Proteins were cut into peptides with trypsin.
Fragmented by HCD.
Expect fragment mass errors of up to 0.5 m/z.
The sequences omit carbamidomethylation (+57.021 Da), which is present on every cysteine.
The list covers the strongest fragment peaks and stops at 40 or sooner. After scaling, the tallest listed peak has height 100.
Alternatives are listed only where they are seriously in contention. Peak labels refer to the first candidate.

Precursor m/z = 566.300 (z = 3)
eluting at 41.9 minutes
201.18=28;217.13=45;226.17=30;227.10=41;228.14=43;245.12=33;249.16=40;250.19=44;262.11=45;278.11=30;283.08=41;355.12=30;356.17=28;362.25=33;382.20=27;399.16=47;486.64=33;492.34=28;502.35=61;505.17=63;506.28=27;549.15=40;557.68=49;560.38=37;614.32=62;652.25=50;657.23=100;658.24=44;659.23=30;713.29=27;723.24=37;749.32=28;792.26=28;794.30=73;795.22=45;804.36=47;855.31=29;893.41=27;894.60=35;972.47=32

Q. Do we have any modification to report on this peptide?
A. No.

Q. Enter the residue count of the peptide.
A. Its length is 15 residues.

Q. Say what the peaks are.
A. 657.23 = y6; 794.30 = b7; 505.17 = b4; 652.25 = b5; 804.36 = y7; 795.22 = b7 isotope; 658.24 = y6 isotope; 723.24 = b6; 362.25 = b6^2; 506.28 = b4 isotope; 893.41 = b8

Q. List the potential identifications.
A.
- RGYQFAAVFPNAVEK: 99%

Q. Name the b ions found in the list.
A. b4, b5, b6, b7 and b8.